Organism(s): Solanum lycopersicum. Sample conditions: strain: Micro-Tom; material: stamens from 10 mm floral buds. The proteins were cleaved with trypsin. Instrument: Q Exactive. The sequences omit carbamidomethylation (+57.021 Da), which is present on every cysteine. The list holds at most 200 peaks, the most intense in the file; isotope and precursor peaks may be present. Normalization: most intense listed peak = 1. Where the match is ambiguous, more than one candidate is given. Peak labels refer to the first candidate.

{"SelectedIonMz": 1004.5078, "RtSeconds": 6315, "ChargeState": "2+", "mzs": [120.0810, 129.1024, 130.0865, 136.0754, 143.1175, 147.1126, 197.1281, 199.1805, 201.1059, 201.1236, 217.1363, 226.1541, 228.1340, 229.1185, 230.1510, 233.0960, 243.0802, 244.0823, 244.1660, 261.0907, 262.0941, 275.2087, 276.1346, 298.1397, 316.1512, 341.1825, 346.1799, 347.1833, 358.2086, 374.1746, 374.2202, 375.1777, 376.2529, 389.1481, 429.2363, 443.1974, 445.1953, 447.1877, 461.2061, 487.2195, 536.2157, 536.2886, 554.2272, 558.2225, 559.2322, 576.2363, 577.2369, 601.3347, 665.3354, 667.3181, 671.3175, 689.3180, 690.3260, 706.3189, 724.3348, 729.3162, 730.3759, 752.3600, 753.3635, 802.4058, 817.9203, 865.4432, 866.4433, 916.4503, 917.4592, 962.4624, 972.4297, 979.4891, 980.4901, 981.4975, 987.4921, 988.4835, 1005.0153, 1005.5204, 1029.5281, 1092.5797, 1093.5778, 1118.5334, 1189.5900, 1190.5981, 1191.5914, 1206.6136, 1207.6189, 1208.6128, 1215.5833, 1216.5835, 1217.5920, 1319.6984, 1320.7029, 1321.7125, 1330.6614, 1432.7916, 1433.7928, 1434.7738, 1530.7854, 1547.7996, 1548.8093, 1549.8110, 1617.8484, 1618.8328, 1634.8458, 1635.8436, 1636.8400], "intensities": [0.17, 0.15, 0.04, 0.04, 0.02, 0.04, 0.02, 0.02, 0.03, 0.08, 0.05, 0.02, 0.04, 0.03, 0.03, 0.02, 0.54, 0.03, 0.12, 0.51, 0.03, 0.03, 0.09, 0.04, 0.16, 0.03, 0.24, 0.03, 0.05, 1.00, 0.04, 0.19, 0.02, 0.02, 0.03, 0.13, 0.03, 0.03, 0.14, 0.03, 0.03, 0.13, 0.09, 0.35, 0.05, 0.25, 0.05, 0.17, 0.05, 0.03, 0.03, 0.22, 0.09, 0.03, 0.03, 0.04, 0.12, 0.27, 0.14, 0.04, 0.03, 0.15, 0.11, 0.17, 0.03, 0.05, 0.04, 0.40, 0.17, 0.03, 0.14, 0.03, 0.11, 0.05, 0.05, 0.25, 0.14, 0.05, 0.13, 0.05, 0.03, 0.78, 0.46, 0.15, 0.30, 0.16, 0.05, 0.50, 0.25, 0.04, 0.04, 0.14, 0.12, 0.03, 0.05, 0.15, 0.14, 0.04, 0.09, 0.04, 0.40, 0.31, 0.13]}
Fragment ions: 147.1126 -> y1 | 275.2087 -> y2 | 376.2529 -> y3 | 536.2886 -> y4 | 665.3354 -> y5 | 752.3600 -> y6 | 865.4432 -> y7 | 979.4891 -> y8 | 1092.5797 -> y9 | 1206.6136 -> y10 | 1319.6984 -> y11 | 1432.7916 -> y12 | 1547.7996 -> y13 | 1634.8458 -> y14 | 817.9203 -> y14^2 | 261.0907 -> b2 | 374.1746 -> b3 | 461.2061 -> b4 | 576.2363 -> b5 | 689.3180 -> b6 | 802.4058 -> b7 | 916.4503 -> b8 | 1029.5281 -> b9 | 129.1024 -> y1-H2O | 130.0865 -> y1-NH3 | 962.4624 -> y8-NH3 | 1189.5900 -> y10-NH3 | 1530.7854 -> y13-NH3 | 243.0802 -> b2-H2O | 443.1974 -> b4-H2O | 558.2225 -> b5-H2O | 671.3175 -> b6-H2O | 233.0960 -> a2 | 346.1799 -> a3 | 201.1236 -> internal IS | 228.1340 -> internal IN | 229.1185 -> internal DL | 230.1510 -> internal TK | 298.1397 -> internal ISD-H2O | 316.1512 -> internal ISD | 429.2363 -> internal ISDL | 447.1877 -> internal MISD | 244.0823 -> b2-H2O 13C | 262.0941 -> b2 13C | 347.1833 -> a3 13C | 375.1777 -> b3 13C | 577.2369 -> b5 13C | 690.3260 -> b6 13C | 753.3635 -> y6 13C | 866.4433 -> y7 13C | 917.4592 -> b8 13C | 980.4901 -> y8 13C | 981.4975 -> y8 13C2 | 1093.5778 -> y9 13C | 1190.5981 -> y10-NH3 13C | 1191.5914 -> y10-NH3 13C2 | 1207.6189 -> y10 13C | 1208.6128 -> y10 13C2 | 1320.7029 -> y11 13C | 1321.7125 -> y11 13C2 | 1433.7928 -> y12 13C | 1548.8093 -> y13 13C | 1549.8110 -> y13 13C2 | 1635.8436 -> y14 13C | 1636.8400 -> y14 13C2
Top hit: [+42.0106]-SMISDLINLNLSECTKK (0.99)
Modifications: acetylation on the N-terminus; Formula: C84H146N22O30S2; Monoisotopic mass: 2007.0017 Da; Error: -0.3 ppm; Share of listed intensity explained: 81%; Bond coverage: 15 of 16; Protein match: Glutamine synthetase (LOC101261030, A0A3Q7GIP0); Species: Solanum lycopersicum; Neutral mass: 2007.001 Da; Order not shown by the fragments: S1-M2